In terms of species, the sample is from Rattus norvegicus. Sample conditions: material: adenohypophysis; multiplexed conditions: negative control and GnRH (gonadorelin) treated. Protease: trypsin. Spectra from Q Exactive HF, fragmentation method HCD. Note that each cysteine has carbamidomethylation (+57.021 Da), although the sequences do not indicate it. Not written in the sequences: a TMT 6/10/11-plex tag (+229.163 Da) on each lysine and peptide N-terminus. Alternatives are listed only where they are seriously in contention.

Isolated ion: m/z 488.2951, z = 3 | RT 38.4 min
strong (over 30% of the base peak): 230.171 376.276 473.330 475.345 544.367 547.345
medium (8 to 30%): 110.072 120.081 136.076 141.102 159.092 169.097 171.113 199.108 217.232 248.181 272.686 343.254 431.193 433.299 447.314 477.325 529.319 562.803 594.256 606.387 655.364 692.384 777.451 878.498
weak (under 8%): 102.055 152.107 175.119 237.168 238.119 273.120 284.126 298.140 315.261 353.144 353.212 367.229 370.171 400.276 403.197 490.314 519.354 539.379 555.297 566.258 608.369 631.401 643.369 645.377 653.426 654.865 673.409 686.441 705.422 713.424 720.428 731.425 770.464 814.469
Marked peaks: 376.28 [y1], 230.17 [cleaved tag], 547.35 [b3], 544.37 [y3], 447.31 [y2], 272.69 [y3^2], 120.08 [immonium F], 343.25 [b1], 400.28 [b2], 731.43 [b5], 713.42 [b5-18], 631.40 [y4], 519.35 [a3], 315.26 [a1], 814.47 [b6-18]
Sequence: IGFPSTSPAK
Match confidence: 0.99
Molecular formula: C62[13C]8H113N13[15N]2O18 | Calculated monoisotopic mass: 1461.8597 Da | From protein: CAP-Gly domain-containing linker protein 2 (Clip2, O55156) | Position in protein: 289-298 | Protein's organism: Rattus norvegicus | Observed mass: 1461.863 Da